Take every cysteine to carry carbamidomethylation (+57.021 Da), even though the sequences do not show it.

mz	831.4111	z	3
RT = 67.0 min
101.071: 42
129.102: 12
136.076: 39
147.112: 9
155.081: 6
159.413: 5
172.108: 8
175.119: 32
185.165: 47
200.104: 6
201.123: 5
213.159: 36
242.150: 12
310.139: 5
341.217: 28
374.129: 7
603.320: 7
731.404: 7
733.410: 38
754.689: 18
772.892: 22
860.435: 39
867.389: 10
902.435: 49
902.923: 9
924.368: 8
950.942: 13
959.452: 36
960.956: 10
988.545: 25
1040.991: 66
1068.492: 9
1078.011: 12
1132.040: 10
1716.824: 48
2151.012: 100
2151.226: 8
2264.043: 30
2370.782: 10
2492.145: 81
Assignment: VLQAYNSGDIDDNVKETLNIDR
Confidence: 99%
Mods: none
Theoretical neutral mass: 2491.2191 Da
Bond coverage: 11 of 21
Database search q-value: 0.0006
Organism: Drosophila melanogaster
Fragment ions: 101.071 imm Q; 136.076 imm Y; 172.108 internal QA-CO; 175.119 y1+; 185.165 a2+; 200.104 internal QA; 213.159 b2+; 242.150 internal LQ; 341.217 b3+; 374.129 internal NSGD; 731.404 y6+; 772.892 y13++; 860.435 y7+; 902.435 y16++; 950.942 y17-NH3++; 959.452 y17++; 988.545 y8+; 1040.991 y18++; 1132.040 y20-NH3++; 1716.824 y15+

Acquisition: Species sampled: Drosophila melanogaster. Proteomic analysis of sperm isolated from seminal vesicles of Drosophila melanogaster males to expand the sperm proteome. Sperm came from 7-day-old virgin and mated males, about 300 males pooled per replicate, with two biological replicates per condition planned. Sample details: strain: w1118; material: sperm from seminal vesicles; time: 7 days old; medium: cornmeal medium. Digested with trypsin. MS used: Q Exactive.